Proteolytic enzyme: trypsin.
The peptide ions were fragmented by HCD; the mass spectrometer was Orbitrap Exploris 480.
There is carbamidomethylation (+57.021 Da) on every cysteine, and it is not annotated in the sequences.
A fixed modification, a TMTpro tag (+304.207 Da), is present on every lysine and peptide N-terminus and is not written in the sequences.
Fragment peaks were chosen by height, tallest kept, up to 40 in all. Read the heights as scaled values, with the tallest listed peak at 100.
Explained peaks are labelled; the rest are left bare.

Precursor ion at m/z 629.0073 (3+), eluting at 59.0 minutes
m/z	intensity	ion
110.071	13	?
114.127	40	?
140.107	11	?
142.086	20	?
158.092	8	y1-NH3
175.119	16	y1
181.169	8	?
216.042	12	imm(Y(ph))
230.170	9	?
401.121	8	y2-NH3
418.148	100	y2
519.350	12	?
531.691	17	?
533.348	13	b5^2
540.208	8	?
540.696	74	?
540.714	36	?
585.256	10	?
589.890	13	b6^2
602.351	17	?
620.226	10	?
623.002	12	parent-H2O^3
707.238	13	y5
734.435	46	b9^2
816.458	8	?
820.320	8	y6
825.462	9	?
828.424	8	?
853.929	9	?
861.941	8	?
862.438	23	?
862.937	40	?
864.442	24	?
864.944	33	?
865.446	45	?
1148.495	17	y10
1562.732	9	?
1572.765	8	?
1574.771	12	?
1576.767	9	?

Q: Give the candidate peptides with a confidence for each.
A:
1. KGTGLLSSDY[Phospho]R | 0.99

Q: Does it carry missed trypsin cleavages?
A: The missed-cleavage count is 1, with no cut after K1.